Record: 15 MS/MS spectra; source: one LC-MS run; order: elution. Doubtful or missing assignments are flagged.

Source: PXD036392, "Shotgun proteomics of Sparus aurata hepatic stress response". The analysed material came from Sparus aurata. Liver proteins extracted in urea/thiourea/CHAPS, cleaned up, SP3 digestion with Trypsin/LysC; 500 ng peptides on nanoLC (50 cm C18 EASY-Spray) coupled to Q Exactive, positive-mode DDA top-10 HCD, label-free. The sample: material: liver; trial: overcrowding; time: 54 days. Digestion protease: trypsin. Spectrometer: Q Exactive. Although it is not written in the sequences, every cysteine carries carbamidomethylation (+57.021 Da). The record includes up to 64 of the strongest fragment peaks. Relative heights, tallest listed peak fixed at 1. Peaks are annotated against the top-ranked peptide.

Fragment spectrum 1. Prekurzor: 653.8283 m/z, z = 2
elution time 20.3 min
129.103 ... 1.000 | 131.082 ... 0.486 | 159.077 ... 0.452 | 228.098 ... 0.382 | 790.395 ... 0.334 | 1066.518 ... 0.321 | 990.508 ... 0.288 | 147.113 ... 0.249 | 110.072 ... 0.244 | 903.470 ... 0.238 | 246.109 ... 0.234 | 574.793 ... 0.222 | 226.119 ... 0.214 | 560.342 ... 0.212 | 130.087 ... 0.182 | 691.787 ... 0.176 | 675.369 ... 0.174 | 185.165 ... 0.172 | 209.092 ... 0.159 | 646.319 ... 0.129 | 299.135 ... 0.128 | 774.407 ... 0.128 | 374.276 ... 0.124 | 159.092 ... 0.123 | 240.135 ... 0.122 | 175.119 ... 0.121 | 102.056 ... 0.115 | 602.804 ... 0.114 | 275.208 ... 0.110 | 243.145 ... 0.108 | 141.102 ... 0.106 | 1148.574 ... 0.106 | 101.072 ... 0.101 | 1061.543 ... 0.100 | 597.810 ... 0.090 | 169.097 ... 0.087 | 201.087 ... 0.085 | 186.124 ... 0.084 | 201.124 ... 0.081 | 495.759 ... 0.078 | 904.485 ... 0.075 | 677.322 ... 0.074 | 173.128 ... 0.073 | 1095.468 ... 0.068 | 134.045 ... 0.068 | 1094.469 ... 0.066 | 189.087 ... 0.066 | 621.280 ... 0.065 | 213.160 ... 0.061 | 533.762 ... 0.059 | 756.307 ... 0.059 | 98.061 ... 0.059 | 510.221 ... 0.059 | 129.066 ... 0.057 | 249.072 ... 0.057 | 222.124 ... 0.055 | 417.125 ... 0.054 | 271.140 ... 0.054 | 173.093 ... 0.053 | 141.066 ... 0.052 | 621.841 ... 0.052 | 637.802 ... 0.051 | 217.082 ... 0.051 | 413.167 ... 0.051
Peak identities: 129.103 [y1-H2O]; 131.082 [a2]; 159.077 [b2]; 228.098 [b3-H2O]; 790.395 [y7]; 990.508 [y9]; 147.113 [y1]; 903.470 [y8]; 246.109 [b3]; 574.793 [y11 2+]; 560.342 [y5]; 130.087 [y1-NH3]; 675.369 [y6]; 299.135 [b4-H2O]; 374.276 [y3]; 102.056 [E immonium]; 275.208 [y2]; 1148.574 [y11]; 1061.543 [y10]; 201.124 [internal SL]; 495.759 [y9 2+]; 173.128 [internal SL-CO]; 417.125 [internal DDGE]; 141.066 [b2-H2O]
Best hit: SASASLDDGEVKK (confidence 99%)
Modified residues: none; Calculated mass: 1305.6412 Da; Error: +0.6 ppm; Bond coverage: 10 of 12; Species: Sparus aurata

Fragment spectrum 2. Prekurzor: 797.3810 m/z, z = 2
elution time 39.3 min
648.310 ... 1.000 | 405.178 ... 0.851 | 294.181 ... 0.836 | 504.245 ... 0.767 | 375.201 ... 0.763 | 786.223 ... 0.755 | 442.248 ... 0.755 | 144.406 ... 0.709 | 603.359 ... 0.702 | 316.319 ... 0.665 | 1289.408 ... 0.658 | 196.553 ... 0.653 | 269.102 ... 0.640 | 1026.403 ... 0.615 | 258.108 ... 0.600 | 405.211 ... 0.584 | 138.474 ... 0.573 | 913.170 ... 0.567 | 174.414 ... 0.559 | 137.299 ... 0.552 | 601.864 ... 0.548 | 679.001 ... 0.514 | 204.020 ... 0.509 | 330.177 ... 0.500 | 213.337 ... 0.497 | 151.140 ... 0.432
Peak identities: 405.178 [b4]; 294.181 [y2]; 504.245 [b5]
Best hit: VSMSVCVWGFFFK (confidence 90%)
Modified residues: only the fixed ones; Calculated mass: 1592.7520 Da; Error: -2.8 ppm; Bond coverage: 3 of 12; Species: Sparus aurata

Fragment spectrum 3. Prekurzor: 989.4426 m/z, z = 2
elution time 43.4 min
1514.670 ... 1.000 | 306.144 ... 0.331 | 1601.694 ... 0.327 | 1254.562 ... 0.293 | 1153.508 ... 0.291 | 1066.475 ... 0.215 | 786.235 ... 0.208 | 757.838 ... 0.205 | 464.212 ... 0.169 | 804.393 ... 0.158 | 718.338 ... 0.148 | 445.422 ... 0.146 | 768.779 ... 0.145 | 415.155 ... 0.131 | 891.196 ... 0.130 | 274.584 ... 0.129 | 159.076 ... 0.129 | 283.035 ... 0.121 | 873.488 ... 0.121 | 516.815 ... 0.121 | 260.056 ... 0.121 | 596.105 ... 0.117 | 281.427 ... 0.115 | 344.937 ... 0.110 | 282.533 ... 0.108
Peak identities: 1514.670 [y15]; 306.144 [b3]; 1601.694 [y16]; 1254.562 [y13]; 1153.508 [y12]; 1066.475 [y11]; 757.838 [y15 2+]; 464.212 [b5]; 159.076 [b2]
Best hit: SAFASPYTSSSSSNSSSPAR (confidence 90%)
Modified residues: none; Calculated mass: 1976.8712 Da; Error: -0.3 ppm; Bond coverage: 7 of 19; Species: Sparus aurata

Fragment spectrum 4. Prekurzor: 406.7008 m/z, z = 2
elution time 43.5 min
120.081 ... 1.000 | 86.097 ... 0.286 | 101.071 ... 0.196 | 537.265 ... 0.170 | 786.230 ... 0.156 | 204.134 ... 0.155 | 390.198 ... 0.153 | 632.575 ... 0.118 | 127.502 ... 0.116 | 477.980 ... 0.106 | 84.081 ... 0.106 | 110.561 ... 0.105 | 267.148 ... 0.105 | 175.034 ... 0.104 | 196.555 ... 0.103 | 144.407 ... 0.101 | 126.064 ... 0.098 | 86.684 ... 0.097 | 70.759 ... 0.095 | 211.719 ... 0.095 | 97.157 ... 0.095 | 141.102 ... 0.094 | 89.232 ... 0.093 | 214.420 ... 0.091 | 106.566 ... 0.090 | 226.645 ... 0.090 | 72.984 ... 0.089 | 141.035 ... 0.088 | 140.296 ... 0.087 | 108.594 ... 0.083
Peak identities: 120.081 [F immonium]; 101.071 [a2]; 537.265 [y5]; 204.134 [y2]; 390.198 [y4]; 84.081 [K-NH3 immonium]
Best hit: GAFFGEGK (confidence 90%)
Modified residues: none; Calculated mass: 811.3865 Da; Error: +0.7 ppm; Bond coverage: 3 of 7; Species: Sparus aurata

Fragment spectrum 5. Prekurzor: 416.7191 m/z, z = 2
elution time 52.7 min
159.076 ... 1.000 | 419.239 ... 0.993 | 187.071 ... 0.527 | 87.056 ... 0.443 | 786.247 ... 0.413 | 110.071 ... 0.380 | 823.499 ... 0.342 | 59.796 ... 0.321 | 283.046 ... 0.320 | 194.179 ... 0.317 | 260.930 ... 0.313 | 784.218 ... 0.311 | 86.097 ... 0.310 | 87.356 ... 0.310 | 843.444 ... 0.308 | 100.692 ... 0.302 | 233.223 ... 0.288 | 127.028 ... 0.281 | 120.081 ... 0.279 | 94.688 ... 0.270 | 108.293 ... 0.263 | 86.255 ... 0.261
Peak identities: 159.076 [a2]; 419.239 [y3]; 187.071 [b2]; 87.056 [N immonium]; 86.097 [L/I immonium]; 120.081 [F immonium]
Best hit: DANIPFR (confidence 80%); alternatively something else (confidence 20%)

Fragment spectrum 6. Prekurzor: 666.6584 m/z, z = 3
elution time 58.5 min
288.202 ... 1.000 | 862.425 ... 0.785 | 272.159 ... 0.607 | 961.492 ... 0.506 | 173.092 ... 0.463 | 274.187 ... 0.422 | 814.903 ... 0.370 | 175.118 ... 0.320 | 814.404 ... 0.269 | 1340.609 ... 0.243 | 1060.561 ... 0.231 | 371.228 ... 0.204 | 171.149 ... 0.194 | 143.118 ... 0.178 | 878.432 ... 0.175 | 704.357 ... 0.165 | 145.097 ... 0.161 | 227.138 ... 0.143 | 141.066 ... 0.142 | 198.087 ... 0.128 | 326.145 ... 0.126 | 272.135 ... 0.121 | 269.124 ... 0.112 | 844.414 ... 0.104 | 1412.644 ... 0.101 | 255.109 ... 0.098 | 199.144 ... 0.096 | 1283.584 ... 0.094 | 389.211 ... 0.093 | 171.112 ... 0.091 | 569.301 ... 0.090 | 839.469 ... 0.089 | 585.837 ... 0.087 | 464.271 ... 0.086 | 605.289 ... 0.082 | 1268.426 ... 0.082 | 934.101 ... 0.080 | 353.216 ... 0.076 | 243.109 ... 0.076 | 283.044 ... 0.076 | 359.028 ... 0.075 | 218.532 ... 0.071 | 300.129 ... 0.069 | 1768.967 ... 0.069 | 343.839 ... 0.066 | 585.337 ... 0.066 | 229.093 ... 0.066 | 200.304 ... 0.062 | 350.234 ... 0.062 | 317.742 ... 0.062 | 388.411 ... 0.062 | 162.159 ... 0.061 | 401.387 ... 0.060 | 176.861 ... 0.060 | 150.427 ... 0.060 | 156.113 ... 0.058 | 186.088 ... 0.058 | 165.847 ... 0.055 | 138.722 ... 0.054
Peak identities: 288.202 [y2]; 814.903 [y15 2+ isotope]; 175.118 [y1]; 814.404 [y15 2+]; 878.432 [y17 2+]; 272.135 [a5]; 569.301 [internal PSRLD]; 839.469 [y7-NH3]; 585.837 [y10 2+ isotope]; 464.271 [y8 2+]; 243.109 [b4]; 300.129 [b5]; 585.337 [y10 2+]; 229.093 [internal GGGG]; 186.088 [b3]
Best hit: AGGGGAGGDNDELAPSRLDIR (confidence 90%)
Modified residues: none; Calculated mass: 1996.9562 Da; Error: -1.4 ppm; Bond coverage: 8 of 20; Species: Sparus aurata

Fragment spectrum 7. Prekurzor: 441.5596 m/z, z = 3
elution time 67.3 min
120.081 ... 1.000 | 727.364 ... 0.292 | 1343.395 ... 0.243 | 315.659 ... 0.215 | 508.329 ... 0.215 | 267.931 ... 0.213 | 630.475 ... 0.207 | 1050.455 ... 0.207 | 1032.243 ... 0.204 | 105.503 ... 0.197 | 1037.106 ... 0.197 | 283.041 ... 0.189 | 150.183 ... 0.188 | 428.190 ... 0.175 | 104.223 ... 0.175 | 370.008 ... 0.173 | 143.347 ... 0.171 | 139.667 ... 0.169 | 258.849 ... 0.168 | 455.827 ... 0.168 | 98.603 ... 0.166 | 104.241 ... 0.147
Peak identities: 120.081 [F immonium]; 727.364 [y6]; 315.659 [y5 2+]
Best hit: FFTTVPHNFGR (confidence 60%); alternatively something else (confidence 40%)

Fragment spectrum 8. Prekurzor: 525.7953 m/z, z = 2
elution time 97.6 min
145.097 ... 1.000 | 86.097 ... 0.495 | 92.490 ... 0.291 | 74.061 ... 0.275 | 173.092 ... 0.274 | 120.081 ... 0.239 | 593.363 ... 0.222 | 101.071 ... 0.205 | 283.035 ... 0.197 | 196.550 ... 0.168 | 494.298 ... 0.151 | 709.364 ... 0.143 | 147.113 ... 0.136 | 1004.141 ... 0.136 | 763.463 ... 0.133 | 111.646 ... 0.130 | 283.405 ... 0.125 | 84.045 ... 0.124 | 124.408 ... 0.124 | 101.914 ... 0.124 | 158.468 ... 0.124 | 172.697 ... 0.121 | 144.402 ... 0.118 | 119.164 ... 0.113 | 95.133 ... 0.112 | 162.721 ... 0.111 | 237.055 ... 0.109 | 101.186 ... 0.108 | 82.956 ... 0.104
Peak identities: 145.097 [a2]; 86.097 [L/I immonium]; 74.061 [a1]; 173.092 [b2]; 120.081 [F immonium]; 593.363 [y5]; 494.298 [y4]; 147.113 [y1]; 763.463 [y7]
Best hit: TADGIVSFLK (confidence 99%)
Modified residues: none; Calculated mass: 1049.5757 Da; Error: +0.3 ppm; Bond coverage: 5 of 9; Species: Sparus aurata

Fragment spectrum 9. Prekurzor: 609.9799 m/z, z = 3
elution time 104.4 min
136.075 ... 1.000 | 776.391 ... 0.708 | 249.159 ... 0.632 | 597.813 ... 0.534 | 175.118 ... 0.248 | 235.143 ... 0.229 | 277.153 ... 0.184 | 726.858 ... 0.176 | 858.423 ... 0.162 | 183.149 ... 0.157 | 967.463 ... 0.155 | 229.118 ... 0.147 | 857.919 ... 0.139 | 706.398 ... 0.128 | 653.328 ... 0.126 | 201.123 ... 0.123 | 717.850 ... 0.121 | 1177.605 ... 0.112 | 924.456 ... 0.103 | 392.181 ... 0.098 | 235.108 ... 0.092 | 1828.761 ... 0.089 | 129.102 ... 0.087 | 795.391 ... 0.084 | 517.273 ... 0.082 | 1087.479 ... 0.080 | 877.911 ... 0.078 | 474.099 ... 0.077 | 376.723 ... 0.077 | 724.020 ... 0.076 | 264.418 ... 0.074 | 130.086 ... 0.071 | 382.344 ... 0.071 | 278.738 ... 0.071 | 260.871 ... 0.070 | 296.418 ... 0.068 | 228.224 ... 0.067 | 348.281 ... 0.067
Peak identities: 136.075 [Y immonium]; 776.391 [y12 2+]; 249.159 [a2]; 597.813 [y9 2+]; 175.118 [y1]; 277.153 [b2]; 726.858 [y11 2+]; 858.423 [y13 2+ isotope]; 967.463 [y7-NH3]; 229.118 [internal VE]; 857.919 [y13 2+]; 706.398 [y5]; 653.328 [y10-H2O 2+]; 201.123 [internal VE-CO]; 717.850 [y11-H2O 2+]; 1177.605 [y9-NH3]; 392.181 [internal YVE]
Best hit: IYVEEPIYDEFVRR (confidence 90%)
Modified residues: none; Calculated mass: 1826.9203 Da; Error: -1.3 ppm; Bond coverage: 6 of 13; Species: Sparus aurata

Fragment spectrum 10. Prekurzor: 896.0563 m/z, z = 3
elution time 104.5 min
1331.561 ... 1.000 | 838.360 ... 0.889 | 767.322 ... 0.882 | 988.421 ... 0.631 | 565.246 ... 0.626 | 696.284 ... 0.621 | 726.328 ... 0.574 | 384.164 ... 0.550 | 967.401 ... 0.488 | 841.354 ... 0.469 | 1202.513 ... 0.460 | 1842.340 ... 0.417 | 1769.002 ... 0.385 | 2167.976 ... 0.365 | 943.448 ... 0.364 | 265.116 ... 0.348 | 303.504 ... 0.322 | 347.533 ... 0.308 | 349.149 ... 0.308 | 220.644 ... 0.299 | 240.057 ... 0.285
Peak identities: 1331.561 [y11]; 838.360 [b9]; 767.322 [b8]; 988.421 [y8]; 565.246 [b6]; 696.284 [b7]; 726.328 [y6]; 384.164 [b8 2+]; 967.401 [b10]; 841.354 [y7]; 1202.513 [y10]; 265.116 [internal TY]
Best hit: HQNGGAMAAETSTVEDVFDDTYAEK (confidence 90%)
Modified residues: none; Calculated mass: 2685.1501 Da; Error: -1.1 ppm; Bond coverage: 10 of 24

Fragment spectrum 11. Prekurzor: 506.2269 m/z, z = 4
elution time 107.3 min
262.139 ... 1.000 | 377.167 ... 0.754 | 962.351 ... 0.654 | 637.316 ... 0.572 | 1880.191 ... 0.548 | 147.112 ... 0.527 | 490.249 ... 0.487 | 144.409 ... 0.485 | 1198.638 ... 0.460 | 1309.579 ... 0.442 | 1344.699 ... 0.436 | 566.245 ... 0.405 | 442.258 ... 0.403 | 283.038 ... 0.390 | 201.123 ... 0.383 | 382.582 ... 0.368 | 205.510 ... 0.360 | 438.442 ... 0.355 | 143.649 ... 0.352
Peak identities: 262.139 [y2]; 377.167 [y3]; 962.351 [b8]; 637.316 [y5]; 147.112 [y1]; 490.249 [y4]
Best hit: DNLDDHDHIYFFLDDK (confidence 90%)
Modified residues: none; Calculated mass: 2020.8803 Da; Error: -0.9 ppm; Bond coverage: 6 of 15; Species: Sparus aurata

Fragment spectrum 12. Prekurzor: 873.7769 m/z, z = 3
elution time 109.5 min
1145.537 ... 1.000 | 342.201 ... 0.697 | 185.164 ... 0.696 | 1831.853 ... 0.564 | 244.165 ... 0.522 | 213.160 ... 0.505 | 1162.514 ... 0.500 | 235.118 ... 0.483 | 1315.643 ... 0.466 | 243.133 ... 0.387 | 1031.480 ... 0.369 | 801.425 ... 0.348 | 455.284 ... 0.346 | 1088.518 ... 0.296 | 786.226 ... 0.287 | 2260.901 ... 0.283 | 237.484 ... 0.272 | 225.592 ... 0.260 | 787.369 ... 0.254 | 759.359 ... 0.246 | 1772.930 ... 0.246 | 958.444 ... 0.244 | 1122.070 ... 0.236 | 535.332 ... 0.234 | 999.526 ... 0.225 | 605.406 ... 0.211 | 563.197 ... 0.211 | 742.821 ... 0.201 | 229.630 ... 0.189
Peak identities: 342.201 [b3]; 185.164 [a2]; 1831.853 [y17]; 213.160 [b2]; 1162.514 [y10]; 1031.480 [y9]; 801.425 [y7]; 455.284 [b4]
Best hit: LVELVPHPETAATVMDDTHALMTK (confidence 90%)
Modified residues: none; Calculated mass: 2618.3084 Da; Error: +0.2 ppm; Bond coverage: 7 of 23; Species: Sparus aurata

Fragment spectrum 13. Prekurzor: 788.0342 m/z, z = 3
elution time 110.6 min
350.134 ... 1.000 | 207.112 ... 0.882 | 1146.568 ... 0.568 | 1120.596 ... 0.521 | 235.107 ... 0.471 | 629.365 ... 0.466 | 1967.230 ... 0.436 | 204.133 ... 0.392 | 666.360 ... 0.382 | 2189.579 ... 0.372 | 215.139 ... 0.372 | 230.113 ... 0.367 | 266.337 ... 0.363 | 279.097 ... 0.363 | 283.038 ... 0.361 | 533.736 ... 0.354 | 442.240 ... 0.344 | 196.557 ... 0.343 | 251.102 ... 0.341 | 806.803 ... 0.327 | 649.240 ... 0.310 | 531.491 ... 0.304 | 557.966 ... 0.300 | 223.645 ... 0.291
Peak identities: 350.134 [b3]; 207.112 [a2]; 1146.568 [y11]; 235.107 [b2]; 204.133 [y2]; 666.360 [y6]
Best hit: AYDYFTQAANAGNTHAMAFLGK (confidence 60%); alternatively something else (confidence 40%)

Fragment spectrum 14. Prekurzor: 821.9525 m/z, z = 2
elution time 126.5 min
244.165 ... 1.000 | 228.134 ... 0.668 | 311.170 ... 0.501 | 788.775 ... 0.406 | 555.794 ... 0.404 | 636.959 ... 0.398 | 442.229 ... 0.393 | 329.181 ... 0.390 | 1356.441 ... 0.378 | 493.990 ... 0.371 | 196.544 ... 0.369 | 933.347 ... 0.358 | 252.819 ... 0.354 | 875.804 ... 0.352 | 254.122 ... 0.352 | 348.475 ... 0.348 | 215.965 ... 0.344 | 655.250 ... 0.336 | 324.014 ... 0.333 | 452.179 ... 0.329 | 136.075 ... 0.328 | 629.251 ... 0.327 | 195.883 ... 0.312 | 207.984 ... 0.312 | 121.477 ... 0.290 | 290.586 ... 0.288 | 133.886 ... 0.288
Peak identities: 244.165 [y2]; 228.134 [b2]; 311.170 [b3-H2O]; 329.181 [b3]
Best hit: LNTVSMWVQLQVPK (confidence 60%); alternatively something else (confidence 40%)

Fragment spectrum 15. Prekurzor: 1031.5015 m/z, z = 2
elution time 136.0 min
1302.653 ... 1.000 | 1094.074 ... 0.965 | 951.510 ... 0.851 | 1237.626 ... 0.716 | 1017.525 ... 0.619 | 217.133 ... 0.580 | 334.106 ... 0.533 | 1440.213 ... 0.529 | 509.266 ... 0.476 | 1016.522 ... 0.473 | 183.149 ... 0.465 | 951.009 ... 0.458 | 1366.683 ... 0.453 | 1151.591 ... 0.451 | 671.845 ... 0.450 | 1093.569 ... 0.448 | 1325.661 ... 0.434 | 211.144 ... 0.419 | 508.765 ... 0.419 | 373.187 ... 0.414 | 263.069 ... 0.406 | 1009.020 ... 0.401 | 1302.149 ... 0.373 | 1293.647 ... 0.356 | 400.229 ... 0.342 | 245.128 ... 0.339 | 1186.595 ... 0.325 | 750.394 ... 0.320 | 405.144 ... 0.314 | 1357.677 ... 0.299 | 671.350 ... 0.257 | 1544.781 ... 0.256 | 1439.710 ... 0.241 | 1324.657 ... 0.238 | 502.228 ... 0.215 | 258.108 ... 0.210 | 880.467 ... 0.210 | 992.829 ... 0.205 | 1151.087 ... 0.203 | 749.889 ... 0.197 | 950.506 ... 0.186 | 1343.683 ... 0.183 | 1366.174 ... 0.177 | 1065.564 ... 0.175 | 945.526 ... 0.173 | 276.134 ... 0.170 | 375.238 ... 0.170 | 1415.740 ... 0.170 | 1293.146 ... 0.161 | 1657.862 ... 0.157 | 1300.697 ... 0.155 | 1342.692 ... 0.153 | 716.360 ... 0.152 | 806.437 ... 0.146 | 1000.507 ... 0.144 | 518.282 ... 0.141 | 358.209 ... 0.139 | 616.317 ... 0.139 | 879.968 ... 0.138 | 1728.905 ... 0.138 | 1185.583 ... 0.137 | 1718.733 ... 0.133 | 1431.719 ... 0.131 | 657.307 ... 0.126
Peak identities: 334.106 [b3]; 263.069 [b2]; 405.144 [b4]; 1544.781 [y13]; 945.526 [y8]; 1415.740 [y12]; 1657.862 [y14]; 1300.697 [y11]; 518.282 [y4]; 1728.905 [y15]
Best hit: M(+15.99)DAAIEDLNQSLNLLEEK (confidence 90%)
Modified residues: oxidation on M1; Calculated mass: 2060.9936 Da; Error: -2.5 ppm; Bond coverage: 8 of 17; Species: Sparus aurata